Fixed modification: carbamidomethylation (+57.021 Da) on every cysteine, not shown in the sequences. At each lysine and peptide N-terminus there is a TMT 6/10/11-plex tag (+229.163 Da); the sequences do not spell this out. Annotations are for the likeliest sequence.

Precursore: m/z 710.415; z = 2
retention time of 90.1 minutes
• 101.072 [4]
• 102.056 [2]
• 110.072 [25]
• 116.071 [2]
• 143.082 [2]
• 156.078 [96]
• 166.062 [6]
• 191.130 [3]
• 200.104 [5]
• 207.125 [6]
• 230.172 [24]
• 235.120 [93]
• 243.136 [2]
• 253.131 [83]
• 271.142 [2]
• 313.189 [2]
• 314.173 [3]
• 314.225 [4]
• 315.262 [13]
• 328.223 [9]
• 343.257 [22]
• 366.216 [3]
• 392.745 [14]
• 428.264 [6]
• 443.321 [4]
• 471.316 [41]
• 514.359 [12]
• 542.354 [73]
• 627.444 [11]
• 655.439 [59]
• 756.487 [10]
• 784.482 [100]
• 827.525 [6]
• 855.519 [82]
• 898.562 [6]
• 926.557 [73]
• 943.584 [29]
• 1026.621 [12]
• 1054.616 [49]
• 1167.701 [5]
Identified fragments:
* 156.08 = y1
* 253.13 = y2
* 366.22 = y3
* 343.26 = b1
* 471.32 = b2
* 542.35 = b3
* 655.44 = b4
* 784.48 = b5
* 855.52 = b6
* 926.56 = b7
* 1054.62 = b8
* 1167.70 = b9
* 235.12 = y2-H2O
* 315.26 = a1
* 443.32 = a2
* 514.36 = a3
* 627.44 = a4
* 756.49 = a5
* 827.53 = a6
* 898.56 = a7
* 1026.62 = a8
* 143.08 = int. AA
* 200.10 = int. QA
* 243.14 = int. IE
* 271.14 = int. AAQ
* 313.19 = int. QAI
* 314.17 = int. AIE
* 101.07 = imm. Q
* 102.06 = imm. E
* 110.07 = imm. H
* 230.17 = cleaved tag
ID: IQAIEAAQLPH (confident)
PTMs: only the fixed ones
Formula: C61[13C]4H107N16[15N]O18
Explained intensity: 92%
Backbone bonds with an ion: 10 of 10
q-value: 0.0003
Residues whose order the peaks leave open: none

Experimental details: Organism of origin: Desulfitobacterium hafniense DCB-2. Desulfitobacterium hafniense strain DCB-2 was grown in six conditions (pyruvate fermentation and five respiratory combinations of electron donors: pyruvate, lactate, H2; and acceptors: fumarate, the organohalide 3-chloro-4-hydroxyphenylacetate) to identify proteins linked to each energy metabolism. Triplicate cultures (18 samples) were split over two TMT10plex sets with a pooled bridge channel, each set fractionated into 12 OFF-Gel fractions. Protease for the digest: trypsin. The instrument in this experiment was Orbitrap Fusion Lumos; ions were fragmented by HCD.